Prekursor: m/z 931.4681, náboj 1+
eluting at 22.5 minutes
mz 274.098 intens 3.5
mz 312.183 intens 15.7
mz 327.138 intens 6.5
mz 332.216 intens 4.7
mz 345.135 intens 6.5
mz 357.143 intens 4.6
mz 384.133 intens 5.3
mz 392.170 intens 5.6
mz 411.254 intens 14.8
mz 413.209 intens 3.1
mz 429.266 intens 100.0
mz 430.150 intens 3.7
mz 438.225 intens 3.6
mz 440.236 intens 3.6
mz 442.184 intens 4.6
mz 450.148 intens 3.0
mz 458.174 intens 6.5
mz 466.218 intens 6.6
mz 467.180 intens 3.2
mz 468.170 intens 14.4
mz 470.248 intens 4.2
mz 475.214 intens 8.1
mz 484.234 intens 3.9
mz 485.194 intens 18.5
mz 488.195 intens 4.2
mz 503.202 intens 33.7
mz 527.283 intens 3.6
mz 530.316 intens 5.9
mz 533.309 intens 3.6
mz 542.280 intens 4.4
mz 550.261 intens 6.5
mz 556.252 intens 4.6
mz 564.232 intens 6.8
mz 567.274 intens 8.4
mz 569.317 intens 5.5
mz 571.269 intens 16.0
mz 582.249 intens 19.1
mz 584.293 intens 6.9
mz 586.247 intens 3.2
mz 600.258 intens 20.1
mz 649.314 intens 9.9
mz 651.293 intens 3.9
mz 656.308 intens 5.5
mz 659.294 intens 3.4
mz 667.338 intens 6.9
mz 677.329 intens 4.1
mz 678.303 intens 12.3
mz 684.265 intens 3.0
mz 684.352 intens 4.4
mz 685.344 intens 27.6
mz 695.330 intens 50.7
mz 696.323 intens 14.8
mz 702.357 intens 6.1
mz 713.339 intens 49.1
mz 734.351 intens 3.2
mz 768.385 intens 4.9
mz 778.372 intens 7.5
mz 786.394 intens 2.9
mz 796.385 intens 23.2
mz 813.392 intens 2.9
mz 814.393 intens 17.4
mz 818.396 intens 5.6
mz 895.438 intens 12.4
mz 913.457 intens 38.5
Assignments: y4 at 429.266 | b7-H2O at 695.330 | b7 at 713.339 | precursor-H2O at 913.457 | b5 at 503.202 | a7 at 685.344 | b8-H2O at 796.385 | b6 at 600.258 | b6-H2O at 582.249 | b5-H2O at 485.194 | b8 at 814.393 | int TPI at 312.183 | y4-H2O at 411.254 | b7-NH3 at 696.323 | a5 at 475.214 | b3 at 345.135 | y7 at 702.357 | y5 at 530.316 | y6-H2O at 569.317 | y3 at 332.216 | y7-H2O at 684.352 | int DGT at 274.098 | a8 at 786.394 | y8-NH3 at 813.392
Assignment: TQDGTPITV (almost certain, 99%)
Modifications: none
Precursor mass error: -5.4 ppm
Matched intensity: 68%
Bonds covered: 7 of 8

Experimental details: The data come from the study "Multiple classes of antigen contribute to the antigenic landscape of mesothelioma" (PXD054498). Taxonomy: Homo sapiens. Experimental condition: material: pleural effusion cells; clinical group: epithelioid malignant pleural mesothelioma; extract: HLA class I peptides (W6/32 immunoprecipitation). Protease digestion: not performed. MS/MS acquired on Bruker Daltonics timsTOF series.